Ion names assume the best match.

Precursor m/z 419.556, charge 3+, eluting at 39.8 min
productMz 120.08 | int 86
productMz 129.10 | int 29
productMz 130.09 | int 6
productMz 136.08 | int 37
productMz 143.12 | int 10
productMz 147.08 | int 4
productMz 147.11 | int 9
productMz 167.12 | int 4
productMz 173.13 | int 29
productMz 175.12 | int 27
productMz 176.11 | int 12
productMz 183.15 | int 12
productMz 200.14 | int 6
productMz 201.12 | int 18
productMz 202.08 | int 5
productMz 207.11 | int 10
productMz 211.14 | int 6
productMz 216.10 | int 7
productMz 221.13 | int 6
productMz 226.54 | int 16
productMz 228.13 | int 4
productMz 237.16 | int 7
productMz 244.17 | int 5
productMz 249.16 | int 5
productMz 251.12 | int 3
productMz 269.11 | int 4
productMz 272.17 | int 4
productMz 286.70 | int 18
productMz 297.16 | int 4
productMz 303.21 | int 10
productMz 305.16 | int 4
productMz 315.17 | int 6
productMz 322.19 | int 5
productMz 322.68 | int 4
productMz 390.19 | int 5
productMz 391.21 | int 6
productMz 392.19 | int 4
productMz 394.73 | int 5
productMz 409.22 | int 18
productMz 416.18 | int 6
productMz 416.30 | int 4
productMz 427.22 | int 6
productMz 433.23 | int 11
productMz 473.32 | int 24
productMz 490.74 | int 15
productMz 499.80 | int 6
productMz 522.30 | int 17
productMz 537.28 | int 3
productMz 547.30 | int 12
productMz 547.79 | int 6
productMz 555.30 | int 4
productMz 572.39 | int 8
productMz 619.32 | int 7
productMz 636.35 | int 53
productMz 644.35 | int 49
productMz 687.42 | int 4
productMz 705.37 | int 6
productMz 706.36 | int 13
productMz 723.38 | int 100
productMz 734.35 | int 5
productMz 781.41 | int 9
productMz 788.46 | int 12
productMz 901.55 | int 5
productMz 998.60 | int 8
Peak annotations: imm(F) at 120.08, y1 at 175.12, a2 at 221.13, y2 at 272.17, y5 2+ at 322.68, y6 2+ at 391.21, y4 at 547.30, y9 2+ at 555.30, y5 at 644.35, y6 at 781.41
Candidates: {"FTNLHPFQPR": "almost certain, 99%"}
Monoisotopic mass: 1255.6462 Da | Intensity explained: 24% | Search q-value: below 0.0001 | Stretches of unproven order: T2-L4, F7-Q8

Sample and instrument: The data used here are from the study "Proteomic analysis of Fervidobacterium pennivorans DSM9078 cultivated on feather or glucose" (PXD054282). The sample was obtained from Fervidobacterium pennivorans DSM 9078. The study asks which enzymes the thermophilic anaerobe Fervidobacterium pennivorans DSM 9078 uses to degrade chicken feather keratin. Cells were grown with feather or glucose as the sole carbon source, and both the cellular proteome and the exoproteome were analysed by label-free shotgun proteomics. Recorded for this sample: strain: DSM 9078; genome: CP003260. Proteolytic enzyme: trypsin. Measured on Orbitrap Exploris 480.